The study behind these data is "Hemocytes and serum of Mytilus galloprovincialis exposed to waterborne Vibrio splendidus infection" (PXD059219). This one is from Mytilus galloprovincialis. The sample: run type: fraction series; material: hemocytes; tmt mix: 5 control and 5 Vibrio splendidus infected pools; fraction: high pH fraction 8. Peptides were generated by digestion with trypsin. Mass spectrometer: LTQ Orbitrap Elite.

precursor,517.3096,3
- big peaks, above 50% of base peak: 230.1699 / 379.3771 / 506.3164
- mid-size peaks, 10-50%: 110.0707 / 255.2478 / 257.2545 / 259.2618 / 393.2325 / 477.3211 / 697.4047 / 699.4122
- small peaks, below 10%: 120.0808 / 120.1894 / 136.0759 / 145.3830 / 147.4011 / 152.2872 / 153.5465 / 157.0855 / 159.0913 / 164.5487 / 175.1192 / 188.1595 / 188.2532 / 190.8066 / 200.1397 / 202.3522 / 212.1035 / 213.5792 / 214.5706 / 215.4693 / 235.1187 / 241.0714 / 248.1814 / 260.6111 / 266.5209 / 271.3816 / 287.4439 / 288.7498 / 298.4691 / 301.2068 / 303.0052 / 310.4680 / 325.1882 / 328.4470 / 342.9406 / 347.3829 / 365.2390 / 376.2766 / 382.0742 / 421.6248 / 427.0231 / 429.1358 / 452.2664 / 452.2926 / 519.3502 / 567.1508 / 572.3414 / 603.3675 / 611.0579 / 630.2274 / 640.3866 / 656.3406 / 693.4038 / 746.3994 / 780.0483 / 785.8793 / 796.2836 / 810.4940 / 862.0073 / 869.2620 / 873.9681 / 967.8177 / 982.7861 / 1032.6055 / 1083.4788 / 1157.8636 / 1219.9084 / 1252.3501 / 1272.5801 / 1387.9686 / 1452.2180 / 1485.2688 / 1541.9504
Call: [+229.1629]-YLPHLGYTK[+229.1629]
Confidence in the match: confident, 99%
Molecular formula: C69[13C]8H118N14[15N]2O17
Calculated mass: 1548.9070 Da
Protein: Tyrosine--tRNA ligase (MGAL_10B057028, A0A8B6CQ86)
Position in protein: 201-209
Observed mass: 1548.907 Da
What each peak is: 110.07 -> Imm-H; 136.08 -> Imm-Y; 230.17 -> cleaved tag; 365.24 -> a1; 376.28 -> y1; 393.23 -> b1; 477.32 -> y2; 506.32 -> b2; 603.37 -> b3; 640.39 -> y3; 697.40 -> y4; 810.49 -> y5